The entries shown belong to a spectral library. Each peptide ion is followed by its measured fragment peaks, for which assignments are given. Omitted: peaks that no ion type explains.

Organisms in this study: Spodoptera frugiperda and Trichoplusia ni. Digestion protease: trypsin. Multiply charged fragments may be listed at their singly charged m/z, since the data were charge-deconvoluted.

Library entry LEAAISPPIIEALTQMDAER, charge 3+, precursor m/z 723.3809
175.12 | 9 y1; 215.14 | 24 a2; 243.13 | 38 b2; 308.20 | 11 internal-PPI; 314.17 | 19 b3;
375.20 | 20 y3; 385.21 | 10 b4; 490.23 | 9 y4; 550.32 | 17 internal-PPIIE; 621.27 | 27 y5;
749.33 | 39 y6; 850.37 | 100 y7; 892.51 | 29 b9; 963.46 | 30 y8; 1005.59 | 6 b10;
1034.50 | 28 y9; 1163.53 | 40 y10; 1276.63 | 18 y11; 1583.81 | 69 y14
P(correct): 99%

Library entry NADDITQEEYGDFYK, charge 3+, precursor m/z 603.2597
120.08 | 9 immonium F; 129.10 | 5 y1-18; 130.09 | 5 y1-17; 136.08 | 40 immonium Y; 147.11 | 12 y1;
158.09 | 20 a2; 186.09 | 21 b2; 212.10 | 5 internal-TQ-18; 230.11 | 10 internal-TQ; 241.08 | 13 internal-EE-18;
258.11 | 6 internal-QE; 259.09 | 6 internal-EE; 301.11 | 5 b3; 302.10 | 8 internal-ADD; 310.18 | 27 y2;
320.12 | 9 internal-GDF; 336.12 | 13 internal-YGD; 359.16 | 6 internal-TQE; 396.68 | 4 y6^2+; 399.12 | 8 b4-17;
416.14 | 49 b4; 445.19 | 4 internal-DDIT; 457.25 | 31 y3; 501.23 | 14 a5; 512.20 | 6 b5-17;
529.23 | 20 b5; 572.27 | 14 y4; 612.26 | 21 b6-18; 613.25 | 7 b6-17; 629.29 | 84 y5;
741.30 | 5 b7-17; 758.33 | 4 b7; 792.36 | 100 y6; 870.35 | 4 b8-17; 887.37 | 7 b8;
903.39 | 21 y7-18; 921.40 | 50 y7; 1032.43 | 14 y8-18; 1050.44 | 56 y8; 1160.49 | 9 y9-18;
1161.48 | 19 b10-18; 1178.50 | 5 y9
P(correct): 99%